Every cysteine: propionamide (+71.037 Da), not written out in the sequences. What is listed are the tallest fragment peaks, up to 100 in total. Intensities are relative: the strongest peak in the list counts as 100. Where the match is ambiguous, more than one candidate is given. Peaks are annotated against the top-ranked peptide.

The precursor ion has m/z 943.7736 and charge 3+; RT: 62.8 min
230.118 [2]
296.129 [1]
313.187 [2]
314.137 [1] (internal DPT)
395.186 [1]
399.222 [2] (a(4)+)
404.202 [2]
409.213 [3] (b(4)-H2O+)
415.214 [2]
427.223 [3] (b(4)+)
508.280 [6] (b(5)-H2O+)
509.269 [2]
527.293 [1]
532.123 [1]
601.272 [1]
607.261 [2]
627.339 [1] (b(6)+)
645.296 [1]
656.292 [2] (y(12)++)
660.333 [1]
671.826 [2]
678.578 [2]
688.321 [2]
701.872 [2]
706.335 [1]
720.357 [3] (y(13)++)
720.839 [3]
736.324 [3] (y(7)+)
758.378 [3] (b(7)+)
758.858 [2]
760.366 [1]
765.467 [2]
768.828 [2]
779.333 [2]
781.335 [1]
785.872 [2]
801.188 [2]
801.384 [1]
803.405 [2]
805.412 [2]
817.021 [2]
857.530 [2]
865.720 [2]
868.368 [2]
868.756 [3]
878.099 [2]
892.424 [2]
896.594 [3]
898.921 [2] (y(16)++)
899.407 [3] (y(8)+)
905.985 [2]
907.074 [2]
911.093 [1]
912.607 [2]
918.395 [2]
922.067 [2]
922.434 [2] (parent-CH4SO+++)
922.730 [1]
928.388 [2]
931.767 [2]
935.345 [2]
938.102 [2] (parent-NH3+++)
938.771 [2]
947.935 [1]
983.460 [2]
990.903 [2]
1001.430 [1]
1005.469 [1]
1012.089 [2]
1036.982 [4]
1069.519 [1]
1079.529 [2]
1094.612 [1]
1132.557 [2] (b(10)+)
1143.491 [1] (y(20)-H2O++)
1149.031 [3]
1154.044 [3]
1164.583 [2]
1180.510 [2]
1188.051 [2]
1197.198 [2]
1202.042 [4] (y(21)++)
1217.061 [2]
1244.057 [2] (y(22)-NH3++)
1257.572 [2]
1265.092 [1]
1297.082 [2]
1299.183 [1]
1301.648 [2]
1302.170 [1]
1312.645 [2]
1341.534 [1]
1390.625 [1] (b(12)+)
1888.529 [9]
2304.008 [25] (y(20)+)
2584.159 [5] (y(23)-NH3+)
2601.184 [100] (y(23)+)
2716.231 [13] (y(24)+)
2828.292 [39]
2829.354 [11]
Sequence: IDPTVTMM(ox)QVEEKPDVTYSDVGGCK (90%) or IDPTVTM(ox)MQVEEKPDVTYSDVGGCK (5%)
The peaks do not settle the modification site.
PTMs: oxidation on M8; Elemental formula: C119H193N29O44S3; Calculated mass: 2828.2918 Da; Cleavages seen: 12 of 24; Precursor neutral mass: 2828.299 Da

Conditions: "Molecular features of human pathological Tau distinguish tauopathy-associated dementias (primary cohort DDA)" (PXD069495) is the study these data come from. The specimen is from Homo sapiens. Conditions of this sample: material: cerebral cortex; clinical group: chronic traumatic encephalopathy; extract: sarkosyl-insoluble fraction. Protein cleavage by trypsin. Measurements were performed with timsTOF Pro as the instrument.